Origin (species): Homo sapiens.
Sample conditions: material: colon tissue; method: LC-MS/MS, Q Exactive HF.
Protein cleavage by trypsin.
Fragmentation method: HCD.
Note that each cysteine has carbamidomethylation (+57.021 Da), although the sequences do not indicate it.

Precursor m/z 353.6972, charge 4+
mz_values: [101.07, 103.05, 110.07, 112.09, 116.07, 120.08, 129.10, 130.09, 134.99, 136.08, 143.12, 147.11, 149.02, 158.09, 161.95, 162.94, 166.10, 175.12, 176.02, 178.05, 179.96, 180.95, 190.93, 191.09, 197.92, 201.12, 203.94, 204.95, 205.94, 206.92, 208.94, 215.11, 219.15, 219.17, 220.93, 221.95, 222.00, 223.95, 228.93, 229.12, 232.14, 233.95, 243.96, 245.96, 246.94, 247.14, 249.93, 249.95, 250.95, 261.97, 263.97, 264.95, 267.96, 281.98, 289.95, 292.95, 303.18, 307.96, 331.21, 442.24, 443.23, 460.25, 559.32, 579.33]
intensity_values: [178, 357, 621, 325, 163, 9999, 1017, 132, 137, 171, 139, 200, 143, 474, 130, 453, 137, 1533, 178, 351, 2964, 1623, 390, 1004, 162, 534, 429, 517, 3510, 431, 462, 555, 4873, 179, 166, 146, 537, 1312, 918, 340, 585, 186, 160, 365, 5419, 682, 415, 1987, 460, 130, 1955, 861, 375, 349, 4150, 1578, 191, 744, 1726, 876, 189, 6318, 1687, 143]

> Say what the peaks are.
175.12 [y1] | 232.14 [y2] | 331.21 [y3] | 460.25 [y4] | 559.32 [y5] | 158.09 [y1-NH3] | 215.11 [y2-NH3] | 442.24 [y4-H2O] | 112.09 [R-NH3 immonium] | 120.08 [F immonium]

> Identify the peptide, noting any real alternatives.
M(ox)VFRRFVEVGR
Confidence in the match: firm

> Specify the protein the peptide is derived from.
Large ribosomal subunit protein eL14 (RPL14, P50914), residues 1 to 11.